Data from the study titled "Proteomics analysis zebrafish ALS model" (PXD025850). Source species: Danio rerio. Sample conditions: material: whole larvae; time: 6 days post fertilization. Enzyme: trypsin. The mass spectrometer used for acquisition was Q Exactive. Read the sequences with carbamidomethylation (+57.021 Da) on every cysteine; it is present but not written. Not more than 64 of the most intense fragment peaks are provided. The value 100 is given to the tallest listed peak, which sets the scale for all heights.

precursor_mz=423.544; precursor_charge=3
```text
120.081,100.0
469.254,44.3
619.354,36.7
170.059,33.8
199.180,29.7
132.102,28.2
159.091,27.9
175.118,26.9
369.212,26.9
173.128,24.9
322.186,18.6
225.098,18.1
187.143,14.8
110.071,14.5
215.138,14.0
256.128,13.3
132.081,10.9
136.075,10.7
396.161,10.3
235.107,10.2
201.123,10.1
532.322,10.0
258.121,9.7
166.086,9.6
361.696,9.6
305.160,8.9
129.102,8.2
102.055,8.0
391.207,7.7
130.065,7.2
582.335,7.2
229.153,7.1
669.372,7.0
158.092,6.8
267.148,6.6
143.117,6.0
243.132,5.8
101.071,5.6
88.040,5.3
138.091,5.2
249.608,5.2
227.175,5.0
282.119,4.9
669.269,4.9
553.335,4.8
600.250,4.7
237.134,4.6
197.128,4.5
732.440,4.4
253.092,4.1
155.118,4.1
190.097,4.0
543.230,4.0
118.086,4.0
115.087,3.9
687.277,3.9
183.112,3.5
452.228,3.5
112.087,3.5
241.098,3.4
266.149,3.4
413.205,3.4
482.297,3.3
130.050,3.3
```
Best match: SHGNFGSIFFR
Confidence: secure, 99%
Theoretical neutral mass: 1267.6098 Da | Share of listed intensity explained: 38% | Bond coverage: 9 of 10 | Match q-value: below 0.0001 | From protein: Sulfotransferase 6B1 (sult6b1, F1QYJ6) | Protein positions: 243-253 | Species: Danio rerio
Annotated peaks:
```text
120.081,100.0 (Imm-F)
469.254,44.3 (y3)
619.354,36.7 (?)
170.059,33.8 (?)
199.180,29.7 (?)
132.102,28.2 (?)
159.091,27.9 (?)
175.118,26.9 (y1)
369.212,26.9 (?)
173.128,24.9 (?)
322.186,18.6 (y2)
225.098,18.1 (b2)
187.143,14.8 (?)
110.071,14.5 (Imm-H)
215.138,14.0 (?)
256.128,13.3 (?)
132.081,10.9 (?)
136.075,10.7 (?)
396.161,10.3 (b4)
235.107,10.2 (?)
201.123,10.1 (?)
532.322,10.0 (?)
258.121,9.7 (?)
166.086,9.6 (?)
361.696,9.6 (?)
305.160,8.9 (y2-NH3)
129.102,8.2 (?)
102.055,8.0 (?)
391.207,7.7 (?)
130.065,7.2 (?)
582.335,7.2 (y4)
229.153,7.1 (?)
669.372,7.0 (y5)
158.092,6.8 (y1-NH3)
267.148,6.6 (?)
143.117,6.0 (?)
243.132,5.8 (?)
101.071,5.6 (?)
88.040,5.3 (?)
138.091,5.2 (?)
249.608,5.2 (?)
227.175,5.0 (?)
282.119,4.9 (b3)
669.269,4.9 (b7-H2O)
553.335,4.8 (?)
600.250,4.7 (b6)
237.134,4.6 (?)
197.128,4.5 (?)
732.440,4.4 (?)
253.092,4.1 (?)
155.118,4.1 (?)
190.097,4.0 (?)
543.230,4.0 (b5)
118.086,4.0 (?)
115.087,3.9 (?)
687.277,3.9 (b7)
183.112,3.5 (?)
452.228,3.5 (y3-NH3)
112.087,3.5 (Imm-R-NH3)
241.098,3.4 (?)
266.149,3.4 (?)
413.205,3.4 (?)
482.297,3.3 (?)
130.050,3.3 (?)
```